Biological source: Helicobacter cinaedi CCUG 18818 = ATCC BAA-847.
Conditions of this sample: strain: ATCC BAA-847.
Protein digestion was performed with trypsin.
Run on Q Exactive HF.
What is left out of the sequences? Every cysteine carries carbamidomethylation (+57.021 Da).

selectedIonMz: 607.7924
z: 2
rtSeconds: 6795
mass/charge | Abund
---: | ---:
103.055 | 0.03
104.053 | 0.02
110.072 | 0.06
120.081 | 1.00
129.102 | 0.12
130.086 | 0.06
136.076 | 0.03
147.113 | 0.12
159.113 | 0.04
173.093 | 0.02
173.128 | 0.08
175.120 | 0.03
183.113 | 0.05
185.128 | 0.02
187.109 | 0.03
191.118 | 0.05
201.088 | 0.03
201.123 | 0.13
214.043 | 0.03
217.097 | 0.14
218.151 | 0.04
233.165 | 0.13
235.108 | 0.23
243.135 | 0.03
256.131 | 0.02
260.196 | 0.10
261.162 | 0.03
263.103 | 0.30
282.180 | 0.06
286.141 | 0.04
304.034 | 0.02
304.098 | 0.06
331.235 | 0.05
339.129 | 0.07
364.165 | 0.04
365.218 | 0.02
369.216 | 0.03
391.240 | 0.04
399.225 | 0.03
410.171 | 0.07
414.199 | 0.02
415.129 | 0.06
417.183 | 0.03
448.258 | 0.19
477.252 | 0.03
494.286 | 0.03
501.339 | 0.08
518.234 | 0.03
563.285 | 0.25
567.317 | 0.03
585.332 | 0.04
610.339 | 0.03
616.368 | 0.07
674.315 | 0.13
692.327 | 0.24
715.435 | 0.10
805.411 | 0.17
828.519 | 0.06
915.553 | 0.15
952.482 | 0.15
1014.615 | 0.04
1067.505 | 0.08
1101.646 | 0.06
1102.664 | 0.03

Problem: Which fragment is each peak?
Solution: 104.05 is imm(M) | 120.08 is imm(F) | 129.10 is y1-H2O | 130.09 is y1-NH3 | 147.11 is y1 | 233.17 is FL-CO internal | 235.11 is a2 | 243.14 is LE internal | 260.20 is y2 | 261.16 is FL internal | 263.10 is b2 | 304.10 is N[Deamidated]GM internal | 391.24 is y3 | 410.17 is b3 | 417.18 is N[Deamidated]GML internal | 448.26 is y4 | 563.29 is y5 | 674.32 is y6-H2O | 692.33 is y6 | 805.41 is y7 | 952.48 is y8 | 1067.51 is y9

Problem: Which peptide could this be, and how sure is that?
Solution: FDFLEN[Deamidated]GMLK
How sure: 0.99

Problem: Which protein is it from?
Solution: Restriction endonuclease EcoP15I (HCBAA847_1429, A0AAI8MNR3), residues 635 to 644 (shared; other genes: 1).

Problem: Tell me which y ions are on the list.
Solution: y1, y2, y3, y4, y5, y6, y7, y8 and y9.

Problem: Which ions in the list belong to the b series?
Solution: b2 and b3.

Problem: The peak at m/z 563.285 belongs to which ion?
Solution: The ion y5 accounts for m/z 563.285: the last 5 residues (NGMLK), charge 1+.